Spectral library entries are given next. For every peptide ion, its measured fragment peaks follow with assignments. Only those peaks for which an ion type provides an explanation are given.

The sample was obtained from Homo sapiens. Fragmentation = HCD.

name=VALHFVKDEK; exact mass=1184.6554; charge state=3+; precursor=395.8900
m/z,I(rel),annotation
110.072,59,imm(H)
120.082,36,imm(F)
129.103,64,y1-H2O
130.087,20,y1-NH3
143.119,42,a2
147.114,25,y1
171.114,22,b2
251.152,39,internal-LH
257.141,13,internal-HF-CO
258.146,79,y2-H2O
276.157,53,y2
285.137,22,internal-HF
322.189,47,internal-ALH
391.185,21,y3
398.221,11,internal-LHF
442.738,23,y7-H2O^2
451.742,100,y7^2
455.766,9,b8^2
490.269,17,internal-FVKD
508.285,27,y8^2
508.787,29,y8^2+i
519.279,20,y4
534.799,11,y9-H2O^2
543.803,64,y9^2
568.326,12,b5
618.348,33,y5
765.417,78,y6
902.480,17,y7
$$$$
ID confidence: probable, 90%

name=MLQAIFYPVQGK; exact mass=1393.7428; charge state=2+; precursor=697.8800
m/z,I(rel),annotation
120.081,10,imm(F)
129.102,11,y1-H2O
136.076,14,imm(Y)
147.112,6,y1
169.134,7,internal-PV-CO
197.128,7,internal-PV
200.103,10,internal-QA
204.134,30,y2
217.137,31,a2
242.149,9,internal-LQ
245.132,11,b2
313.186,16,internal-LQA
314.182,20,y3-H2O
315.165,27,y3-NH3
325.186,25,internal-PVQ
332.193,36,y3
373.190,28,b3
444.227,32,b4
511.292,8,y5-NH3
528.315,100,y5
691.377,43,y6
838.443,60,y7
951.526,23,y8
1022.568,29,y9
1133.605,7,y10-NH3
1150.624,8,y10
$$$$
ID confidence: confident, 99%